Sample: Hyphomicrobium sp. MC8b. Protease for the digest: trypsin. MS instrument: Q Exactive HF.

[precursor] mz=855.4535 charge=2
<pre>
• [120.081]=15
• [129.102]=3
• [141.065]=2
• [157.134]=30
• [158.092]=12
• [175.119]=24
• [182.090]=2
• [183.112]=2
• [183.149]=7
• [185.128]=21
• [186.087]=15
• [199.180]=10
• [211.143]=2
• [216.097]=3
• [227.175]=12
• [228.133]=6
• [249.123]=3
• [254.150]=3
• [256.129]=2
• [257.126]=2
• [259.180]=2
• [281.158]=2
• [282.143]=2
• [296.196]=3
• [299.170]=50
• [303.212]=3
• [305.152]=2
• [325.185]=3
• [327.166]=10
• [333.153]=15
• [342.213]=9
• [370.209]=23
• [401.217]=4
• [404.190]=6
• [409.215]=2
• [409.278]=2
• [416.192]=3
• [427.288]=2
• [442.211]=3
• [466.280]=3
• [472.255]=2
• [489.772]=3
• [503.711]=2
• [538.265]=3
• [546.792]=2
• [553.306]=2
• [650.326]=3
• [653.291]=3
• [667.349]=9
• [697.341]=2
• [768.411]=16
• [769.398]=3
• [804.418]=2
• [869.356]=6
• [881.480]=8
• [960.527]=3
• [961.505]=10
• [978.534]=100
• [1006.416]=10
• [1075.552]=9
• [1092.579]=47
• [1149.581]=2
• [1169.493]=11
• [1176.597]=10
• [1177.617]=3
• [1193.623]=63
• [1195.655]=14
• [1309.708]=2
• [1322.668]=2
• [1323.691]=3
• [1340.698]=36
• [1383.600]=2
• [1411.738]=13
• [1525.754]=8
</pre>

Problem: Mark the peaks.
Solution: 175.12 -> y1 +R; 303.21 -> y2 +K; 466.28 -> y3 +Y; 553.31 -> y4 +S; 667.35 -> y5 +N; 768.41 -> y6 +T; 881.48 -> y7 +L; 978.53 -> y8 +P; 489.77 -> y8^2; 1092.58 -> y9 +N; 546.79 -> y9^2; 1193.62 -> y10 +T; 1340.70 -> y11 +F; 1411.74 -> y12 +A; 1525.75 -> y13 +N; 185.13 -> b2 +AI; 299.17 -> b3 +N; 370.21 -> b4 +A; 158.09 -> y1-NH3; 650.33 -> y5-NH3; 960.53 -> y8-H2O; 961.51 -> y8-NH3; 1075.55 -> y9-NH3; 1176.60 -> y10-NH3; 1322.67 -> y11-H2O; 281.16 -> b3-H2O; 282.14 -> b3-NH3; 157.13 -> a2; 342.21 -> a4; 183.15 -> PL-CO internal; 186.09 -> NA internal; 211.14 -> PL internal; 216.10 -> TN internal; 228.13 -> IN internal; 249.12 -> FT internal; 325.19 -> NPL internal; 333.15 -> NAF internal; 120.08 -> Imm-F

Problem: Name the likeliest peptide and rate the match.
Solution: AINAFTNPLTNSYKR (99%)

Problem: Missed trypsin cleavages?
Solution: 1, after K14.

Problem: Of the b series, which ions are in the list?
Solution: b2, b3 and b4.

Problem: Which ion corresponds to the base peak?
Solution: The signal at m/z 978.534 corresponds to y8, namely the last 8 residues (PLTNSYKR), charge 1+.

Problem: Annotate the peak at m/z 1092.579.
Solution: The signal at m/z 1092.579 corresponds to y9, namely the last 9 residues (NPLTNSYKR), charge 1+.